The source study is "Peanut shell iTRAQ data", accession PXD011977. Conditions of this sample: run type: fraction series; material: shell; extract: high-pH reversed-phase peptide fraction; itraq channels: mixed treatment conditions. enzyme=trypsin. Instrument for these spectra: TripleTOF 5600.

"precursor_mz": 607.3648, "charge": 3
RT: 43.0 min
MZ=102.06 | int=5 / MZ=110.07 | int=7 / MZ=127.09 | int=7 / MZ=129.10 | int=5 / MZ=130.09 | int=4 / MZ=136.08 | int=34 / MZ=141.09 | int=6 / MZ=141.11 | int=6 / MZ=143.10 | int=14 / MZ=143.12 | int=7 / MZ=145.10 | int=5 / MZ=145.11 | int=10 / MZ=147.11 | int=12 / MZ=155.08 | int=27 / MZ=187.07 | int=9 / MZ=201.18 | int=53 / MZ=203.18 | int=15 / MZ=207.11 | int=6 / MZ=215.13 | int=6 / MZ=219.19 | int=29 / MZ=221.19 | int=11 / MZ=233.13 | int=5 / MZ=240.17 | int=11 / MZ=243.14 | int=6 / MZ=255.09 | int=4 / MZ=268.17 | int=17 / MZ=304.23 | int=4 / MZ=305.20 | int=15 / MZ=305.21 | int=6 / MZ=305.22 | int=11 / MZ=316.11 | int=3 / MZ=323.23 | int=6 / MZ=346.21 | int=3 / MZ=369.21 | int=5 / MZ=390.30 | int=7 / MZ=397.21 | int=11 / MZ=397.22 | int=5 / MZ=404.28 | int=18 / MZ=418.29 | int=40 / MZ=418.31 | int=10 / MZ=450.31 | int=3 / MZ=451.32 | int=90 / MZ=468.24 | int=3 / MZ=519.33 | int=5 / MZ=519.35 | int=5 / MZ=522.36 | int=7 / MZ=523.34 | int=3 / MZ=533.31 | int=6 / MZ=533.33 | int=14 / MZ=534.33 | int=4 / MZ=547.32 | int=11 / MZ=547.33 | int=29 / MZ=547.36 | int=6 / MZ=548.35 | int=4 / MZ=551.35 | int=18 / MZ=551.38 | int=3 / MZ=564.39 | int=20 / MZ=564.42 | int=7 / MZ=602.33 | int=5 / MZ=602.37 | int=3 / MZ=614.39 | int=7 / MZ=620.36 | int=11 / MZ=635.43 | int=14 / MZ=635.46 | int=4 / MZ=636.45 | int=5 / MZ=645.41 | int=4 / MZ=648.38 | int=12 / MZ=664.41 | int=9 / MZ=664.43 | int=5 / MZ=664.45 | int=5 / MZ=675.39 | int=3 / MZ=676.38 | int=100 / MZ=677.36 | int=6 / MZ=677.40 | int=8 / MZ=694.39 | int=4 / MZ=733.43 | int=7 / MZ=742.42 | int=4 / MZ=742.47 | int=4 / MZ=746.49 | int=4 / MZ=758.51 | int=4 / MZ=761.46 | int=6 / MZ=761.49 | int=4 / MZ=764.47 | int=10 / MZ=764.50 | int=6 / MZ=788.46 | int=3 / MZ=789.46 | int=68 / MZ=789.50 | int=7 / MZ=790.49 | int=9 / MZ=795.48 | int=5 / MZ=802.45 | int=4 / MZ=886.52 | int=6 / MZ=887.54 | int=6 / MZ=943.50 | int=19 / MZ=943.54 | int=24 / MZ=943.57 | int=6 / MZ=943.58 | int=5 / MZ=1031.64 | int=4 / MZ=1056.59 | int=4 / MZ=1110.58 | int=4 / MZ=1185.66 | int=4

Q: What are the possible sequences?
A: (+304.21)-LEELPGLEALK(+304.21) [99%]

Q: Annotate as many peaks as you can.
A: 268.17 = internal-LPG | 390.30 = a1 | 418.29 = b1 | 451.32 = y1 | 468.24 = internal-PGLEA | 519.35 = a2 | 547.33 = b2 | 547.36 = y2-NH3 | 564.39 = y2 | 635.43 = y3 | 648.38 = a3 | 676.38 = b3 | 746.49 = y4-H2O | 764.47 = y4 | 789.46 = b4 | 886.52 = b5 | 943.54 = b6 | 1031.64 = y7 | 1185.66 = b8

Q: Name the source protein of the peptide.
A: Phospholipase A-2-activating protein (Ahy_B03g068150, A0A445A8S8), residues 386 to 396.